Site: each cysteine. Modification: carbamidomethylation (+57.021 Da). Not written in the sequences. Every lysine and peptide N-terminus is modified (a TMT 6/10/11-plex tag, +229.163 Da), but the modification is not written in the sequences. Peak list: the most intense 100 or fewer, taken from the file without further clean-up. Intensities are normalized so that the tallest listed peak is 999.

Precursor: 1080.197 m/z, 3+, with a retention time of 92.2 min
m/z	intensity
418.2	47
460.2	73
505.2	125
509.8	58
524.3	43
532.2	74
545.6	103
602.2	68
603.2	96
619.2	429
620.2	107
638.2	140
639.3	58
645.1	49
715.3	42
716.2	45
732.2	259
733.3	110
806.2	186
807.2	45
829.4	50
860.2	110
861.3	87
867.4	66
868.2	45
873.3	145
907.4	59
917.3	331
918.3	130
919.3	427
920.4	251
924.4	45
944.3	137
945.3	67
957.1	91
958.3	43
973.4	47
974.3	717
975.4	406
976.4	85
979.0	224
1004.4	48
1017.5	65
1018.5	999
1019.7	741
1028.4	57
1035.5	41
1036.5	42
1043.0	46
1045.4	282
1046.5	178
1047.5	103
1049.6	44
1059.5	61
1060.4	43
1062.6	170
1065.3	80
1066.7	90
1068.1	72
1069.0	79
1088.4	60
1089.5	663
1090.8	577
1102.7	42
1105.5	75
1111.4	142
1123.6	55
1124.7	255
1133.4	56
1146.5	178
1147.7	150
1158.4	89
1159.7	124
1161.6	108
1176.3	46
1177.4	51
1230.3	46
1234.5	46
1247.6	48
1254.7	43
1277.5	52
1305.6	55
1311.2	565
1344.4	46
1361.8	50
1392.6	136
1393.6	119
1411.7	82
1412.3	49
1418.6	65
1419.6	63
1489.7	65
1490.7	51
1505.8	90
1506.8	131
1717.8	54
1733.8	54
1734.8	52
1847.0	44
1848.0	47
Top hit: YMNPAIVAPDGFDIIDMTAGGQINSDQR, confident
Modified residues: only the fixed ones
Chemical formula: C137[13C]4H221N36[15N]O46S2
Share of listed intensity explained: 51%
Cleavages seen: 17 of 27
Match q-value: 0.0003
From protein: Ras GTPase-activating-like protein IQGAP2 (IQGAP2, Q13576)
Protein positions: 1108-1135
Protein's organism: Homo sapiens
Precursor neutral mass: 3237.569 Da
Fragment annotation: y3 = 418.2, y4 = 505.2, b2 = 524.3, y5-NH3 = 602.2, y5 = 619.2, b3 = 638.2, y6-NH3 = 715.3, y6 = 732.2, y6 isotope = 733.3, b5 = 806.2, b5 isotope = 807.2, y7 = 860.2, y8 = 917.3, y8 isotope = 918.3, b6 = 919.3, b6 isotope = 920.4, y9 = 974.3, y9 isotope = 975.4, b7 = 1018.5, y10-NH3 = 1028.4, y10 = 1045.4, y10 isotope = 1046.5, b18-H2O²⁺ = 1088.4, b8 = 1089.5, y21²⁺ = 1111.4, y11 = 1146.5, b20²⁺ = 1161.6, y12 = 1277.5, y13 = 1392.6, y13 isotope = 1393.6, b15 = 1847.0, b15 isotope = 1848.0

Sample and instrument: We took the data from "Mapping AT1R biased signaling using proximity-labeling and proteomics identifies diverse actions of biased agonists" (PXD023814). The biological source of the sample is Homo sapiens. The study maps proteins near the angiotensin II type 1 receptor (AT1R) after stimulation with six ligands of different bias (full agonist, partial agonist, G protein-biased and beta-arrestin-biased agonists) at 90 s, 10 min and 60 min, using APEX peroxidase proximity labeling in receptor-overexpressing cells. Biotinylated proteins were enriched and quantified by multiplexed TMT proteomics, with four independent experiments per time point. The sample: material: cells (streptavidin-enriched proximity-labeled proteins); genotype: doxycycline-inducible AT1R-APEX overexpression; extract: biotin-streptavidin enrichment; method: TMT multiplexed labeling, Orbitrap. Proteolytic enzyme: trypsin. Fragmentation mode: CID. Low-resolution MS/MS; allow 0.5 m/z on fragment masses.